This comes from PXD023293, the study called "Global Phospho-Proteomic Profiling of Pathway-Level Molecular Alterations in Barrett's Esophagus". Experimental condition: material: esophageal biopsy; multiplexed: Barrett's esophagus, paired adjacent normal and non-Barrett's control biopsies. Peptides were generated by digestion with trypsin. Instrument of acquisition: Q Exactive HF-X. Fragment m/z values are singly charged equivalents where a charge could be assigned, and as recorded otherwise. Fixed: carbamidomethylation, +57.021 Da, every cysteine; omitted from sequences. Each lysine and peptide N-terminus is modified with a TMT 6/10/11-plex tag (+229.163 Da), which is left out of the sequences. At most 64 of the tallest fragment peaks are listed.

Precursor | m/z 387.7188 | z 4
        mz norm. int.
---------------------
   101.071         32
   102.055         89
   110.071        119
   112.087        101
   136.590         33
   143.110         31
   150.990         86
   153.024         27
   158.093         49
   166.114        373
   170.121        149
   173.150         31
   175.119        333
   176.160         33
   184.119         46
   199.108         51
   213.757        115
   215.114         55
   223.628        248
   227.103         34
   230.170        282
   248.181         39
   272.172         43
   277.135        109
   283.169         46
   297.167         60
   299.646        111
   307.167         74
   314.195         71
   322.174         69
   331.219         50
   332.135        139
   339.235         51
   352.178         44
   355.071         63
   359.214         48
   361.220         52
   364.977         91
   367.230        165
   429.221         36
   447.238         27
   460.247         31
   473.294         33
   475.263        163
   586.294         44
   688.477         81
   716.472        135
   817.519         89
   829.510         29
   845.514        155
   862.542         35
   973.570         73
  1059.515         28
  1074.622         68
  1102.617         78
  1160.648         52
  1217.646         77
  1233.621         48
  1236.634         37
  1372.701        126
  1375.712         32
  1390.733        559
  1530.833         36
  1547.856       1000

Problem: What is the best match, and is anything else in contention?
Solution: EKEQEDRR
Confidence: firm

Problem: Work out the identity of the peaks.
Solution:
parent	1547.856
y2(2+)	166.114
y1	175.119
cleaved tag	230.170
y3(2+)	223.628
b3	845.514
b2	716.472
immonium R-NH3	112.087
a3	817.519
immonium E	102.055
a2	688.477
b5	1102.617
b6	1217.646
b4	973.570
y2-NH3	314.195
a5	1074.622
y3-NH3(2+)	215.114
y2	331.219
y1-NH3	158.093
b1	359.214
y5(2+)	352.178
y3-NH3	429.221
immonium Q	101.071

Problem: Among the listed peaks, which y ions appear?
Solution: y1, y2, y3 and y5.

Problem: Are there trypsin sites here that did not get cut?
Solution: No cut occurred after K2 and R7, so the count is 2.

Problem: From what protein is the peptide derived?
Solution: Src substrate cortactin (CTTN, Q14247), residues 360 to 367.